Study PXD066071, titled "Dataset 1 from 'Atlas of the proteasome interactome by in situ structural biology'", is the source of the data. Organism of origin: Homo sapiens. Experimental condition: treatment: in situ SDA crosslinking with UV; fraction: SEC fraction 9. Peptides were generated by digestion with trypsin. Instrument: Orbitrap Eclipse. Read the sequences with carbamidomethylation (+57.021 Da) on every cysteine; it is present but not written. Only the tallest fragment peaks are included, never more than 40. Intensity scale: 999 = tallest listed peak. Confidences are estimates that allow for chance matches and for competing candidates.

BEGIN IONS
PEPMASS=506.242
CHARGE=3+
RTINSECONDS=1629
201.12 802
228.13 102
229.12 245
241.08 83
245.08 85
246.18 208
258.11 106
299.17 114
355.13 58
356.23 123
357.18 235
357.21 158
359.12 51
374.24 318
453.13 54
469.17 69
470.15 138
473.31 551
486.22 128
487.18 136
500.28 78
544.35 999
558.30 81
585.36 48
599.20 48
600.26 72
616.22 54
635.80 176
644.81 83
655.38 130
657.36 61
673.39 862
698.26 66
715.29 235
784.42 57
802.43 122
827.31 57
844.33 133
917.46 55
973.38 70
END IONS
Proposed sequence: DIQENDEEAVQVK
Reliability: 99%
Runners-up: none
Modifications: none
Molecular formula: C62H101N17O27
Matched intensity: 89%
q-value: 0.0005
Taxon: Homo sapiens
Neutral mass: 1515.704 Da
Peaks accounted for:
| m/z | ion |
|---|---|
| 246.18 | y2 |
| 374.24 | y3 |
| 473.31 | y4 |
| 544.35 | y5 |
| 673.39 | y6 |
| 802.43 | y7 |
| 917.46 | y8 |
| 644.81 | y11^2 |
| 229.12 | b2 |
| 357.18 | b3 |
| 486.22 | b4 |
| 600.26 | b5 |
| 715.29 | b6 |
| 844.33 | b7 |
| 973.38 | b8 |
| 356.23 | y3-H2O |
| 357.21 | y3-NH3 |
| 655.38 | y6-H2O |
| 784.42 | y7-H2O |
| 635.80 | y11-H2O^2 |
| 698.26 | b6-NH3 |
| 827.31 | b7-NH3 |
| 201.12 | a2 |
| 228.13 | internal-VQ |
| 245.08 | internal-DE |
| 258.11 | internal-QE |
| 299.17 | internal-AVQ |
| 359.12 | internal-END |
| 487.18 | internal-QEND |